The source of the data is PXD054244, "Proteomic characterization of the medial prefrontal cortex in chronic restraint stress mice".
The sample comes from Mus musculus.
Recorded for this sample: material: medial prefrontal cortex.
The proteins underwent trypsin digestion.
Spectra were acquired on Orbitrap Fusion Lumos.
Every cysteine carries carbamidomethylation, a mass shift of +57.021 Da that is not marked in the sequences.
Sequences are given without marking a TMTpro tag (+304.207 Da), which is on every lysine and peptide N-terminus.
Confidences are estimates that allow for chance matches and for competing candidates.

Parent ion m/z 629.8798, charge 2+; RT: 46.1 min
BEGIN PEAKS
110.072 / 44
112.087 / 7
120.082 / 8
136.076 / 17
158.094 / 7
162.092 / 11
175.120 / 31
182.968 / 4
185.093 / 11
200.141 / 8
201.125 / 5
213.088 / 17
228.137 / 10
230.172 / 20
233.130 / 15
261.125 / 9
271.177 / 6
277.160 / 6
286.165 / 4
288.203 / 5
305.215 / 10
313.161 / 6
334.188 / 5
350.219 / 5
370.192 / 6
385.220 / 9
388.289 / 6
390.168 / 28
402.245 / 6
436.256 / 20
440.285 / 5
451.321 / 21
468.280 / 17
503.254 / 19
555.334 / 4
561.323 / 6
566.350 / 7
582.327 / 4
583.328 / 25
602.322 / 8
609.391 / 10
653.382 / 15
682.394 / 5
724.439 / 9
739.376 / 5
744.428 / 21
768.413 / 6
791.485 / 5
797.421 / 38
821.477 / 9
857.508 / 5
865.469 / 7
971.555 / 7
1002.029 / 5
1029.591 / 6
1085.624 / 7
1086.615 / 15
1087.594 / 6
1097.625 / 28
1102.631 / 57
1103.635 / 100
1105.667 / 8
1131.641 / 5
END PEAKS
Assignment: YYLLNIR
Assignment confidence: high
PTMs: only the fixed ones
Calculated monoisotopic mass: 1257.7406 Da
Precursor mass error: +3.5 ppm
Share of listed intensity explained: 19%
Measured neutral mass: 1257.745 Da
Fragment assignments:
175.120 → y1
288.203 → y2
402.245 → y3
791.485 → y6
468.280 → b1
744.428 → b3
857.508 → b4
971.555 → b5
158.094 → y1-NH3
271.177 → y2-NH3
385.220 → y3-NH3
440.285 → a1
112.087 → imm R-NH3
136.076 → imm Y
305.215 → whole tag
Apparently also in the isolation window: MFVDLNPDSDK/3 at m/z 630.34, with y1 451.321, y2 566.350, b2 583.328, y3 653.382, b3 682.394, y4 768.413, b4 797.421